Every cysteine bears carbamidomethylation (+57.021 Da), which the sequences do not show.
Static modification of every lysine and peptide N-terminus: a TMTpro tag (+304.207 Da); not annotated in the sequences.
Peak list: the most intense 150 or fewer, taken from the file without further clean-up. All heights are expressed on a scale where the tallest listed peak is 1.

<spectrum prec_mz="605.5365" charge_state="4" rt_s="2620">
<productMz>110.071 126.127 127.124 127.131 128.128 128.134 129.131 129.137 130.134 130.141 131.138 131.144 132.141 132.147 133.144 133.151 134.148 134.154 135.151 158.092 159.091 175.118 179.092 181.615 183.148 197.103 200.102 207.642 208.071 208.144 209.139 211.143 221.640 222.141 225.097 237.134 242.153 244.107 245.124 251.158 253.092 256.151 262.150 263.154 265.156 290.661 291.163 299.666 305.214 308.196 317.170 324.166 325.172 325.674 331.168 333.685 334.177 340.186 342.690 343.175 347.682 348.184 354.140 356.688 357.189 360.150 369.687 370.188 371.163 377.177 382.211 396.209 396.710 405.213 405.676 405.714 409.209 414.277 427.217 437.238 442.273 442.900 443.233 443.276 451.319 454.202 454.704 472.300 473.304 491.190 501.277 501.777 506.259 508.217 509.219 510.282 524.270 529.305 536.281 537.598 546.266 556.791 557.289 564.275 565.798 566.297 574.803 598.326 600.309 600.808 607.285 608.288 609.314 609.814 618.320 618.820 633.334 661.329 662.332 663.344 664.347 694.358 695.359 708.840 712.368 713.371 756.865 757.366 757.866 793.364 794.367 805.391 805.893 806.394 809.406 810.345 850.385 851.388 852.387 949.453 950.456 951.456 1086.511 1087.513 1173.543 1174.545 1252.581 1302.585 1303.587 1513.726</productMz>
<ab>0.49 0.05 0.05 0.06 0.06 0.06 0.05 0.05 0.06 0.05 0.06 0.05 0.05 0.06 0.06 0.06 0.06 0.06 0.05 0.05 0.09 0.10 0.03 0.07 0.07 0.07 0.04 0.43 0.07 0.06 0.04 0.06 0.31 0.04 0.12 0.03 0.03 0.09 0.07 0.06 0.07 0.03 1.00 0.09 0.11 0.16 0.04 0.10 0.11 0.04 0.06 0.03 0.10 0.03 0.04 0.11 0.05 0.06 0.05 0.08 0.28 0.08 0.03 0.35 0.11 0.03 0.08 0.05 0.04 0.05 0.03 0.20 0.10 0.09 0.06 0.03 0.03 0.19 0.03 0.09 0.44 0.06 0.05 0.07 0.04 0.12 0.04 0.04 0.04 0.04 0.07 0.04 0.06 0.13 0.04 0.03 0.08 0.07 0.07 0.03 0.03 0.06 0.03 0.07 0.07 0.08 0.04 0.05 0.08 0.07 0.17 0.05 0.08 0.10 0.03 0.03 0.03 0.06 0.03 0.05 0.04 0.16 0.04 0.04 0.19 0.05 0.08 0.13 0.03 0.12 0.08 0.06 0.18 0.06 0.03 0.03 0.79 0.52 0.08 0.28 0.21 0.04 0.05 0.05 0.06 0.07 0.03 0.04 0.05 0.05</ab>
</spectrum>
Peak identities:
262.150  y2
850.385  y7
851.388  y7 13C
110.071  imm. H
442.273  b1
356.688  b4-H3PO4^2
221.640  b1^2
949.453  y8
950.456  y8 13C
414.277  a1
712.368  b4-H3PO4
607.285  y5
508.217  y4
757.366  y13^2 13C
454.202  b5^2
793.364  y6
225.097  int SH
265.156  b2^2
357.189  b4-H3PO4^2 13C
305.214  intact tag
175.118  y1
299.666  b3-H3PO4^2
263.154  y2 13C
244.107  int GW
437.238  int PPLE
405.213  b5-H3PO4^2
159.091  imm. W
756.865  y13^2
343.175  int VGW
524.270  int PPLES
794.367  y6 13C
852.387  y7 13C2
183.148  int PL-CO
564.275  int PLESH
1174.545  y10 13C
197.103  int SH-CO
245.124  y2-NH3
443.276  b1 13C
529.305  b2
133.151  tag reporter
128.128  tag reporter
405.676  b4^2
128.134  tag reporter
127.131  tag reporter
211.143  int PL
130.134  tag reporter
134.154  tag reporter
661.329  int PPLESH
805.391  y14^2
132.147  tag reporter
1173.543  y10
340.186  int PLE
131.138  tag reporter
133.144  tag reporter
134.148  tag reporter
129.131  tag reporter
158.092  y1-NH3
131.144  tag reporter
608.288  y5 13C
713.371  b4-H3PO4 13C
127.124  tag reporter
129.137  tag reporter
1087.513  y9 13C
377.177  y3
598.326  b3-H3PO4
130.141  tag reporter
1086.511  y9
132.141  tag reporter
1303.587  y11 13C
663.344  int PLESHV
126.127  tag reporter
135.151  tag reporter
664.347  int PLESHV 13C
454.704  b5^2 13C
308.196  int PPL
222.141  b1^2 13C
491.190  y4-NH3
209.139  int HV-CO
951.456  y8 13C2
1302.585  y11
574.803  b8-H3PO4^2
509.219  y4 13C
354.140  int ESH
360.150  y3-NH3
662.332  int PPLESH 13C
256.151  b2-H2O^2
324.166  int SHV
757.866  y13^2 13C2
618.320  b9-H3PO4^2
427.217  int PLES
405.714  b5-H3PO4^2 13C
810.345  b4
237.134  int HV
618.820  b9-H3PO4^2 13C
510.282  b7-H3PO4^2
Peptide: HSS(+79.97)NPPLESHVGWVMDSR, 98%
Calculated mass: 2418.1112 Da; Precursor mass error: +2.3 ppm; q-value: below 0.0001; Measured neutral mass: 2418.117 Da; Residues the ladder does not order: S3-N4, P6-L7

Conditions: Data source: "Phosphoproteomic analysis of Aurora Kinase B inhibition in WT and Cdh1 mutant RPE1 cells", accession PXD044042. Organism(s): Homo sapiens. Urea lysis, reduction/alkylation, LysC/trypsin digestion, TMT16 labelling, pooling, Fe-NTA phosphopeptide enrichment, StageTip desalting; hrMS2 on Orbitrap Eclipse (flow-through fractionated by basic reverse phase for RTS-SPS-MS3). Conditions of this sample: strain: RPE1; material: cells; tmt mix: wild type and Cdh1 mutant, barasertib and untreated. The digestion used trypsin. The instrument in this experiment was Orbitrap Eclipse; ions were fragmented by HCD.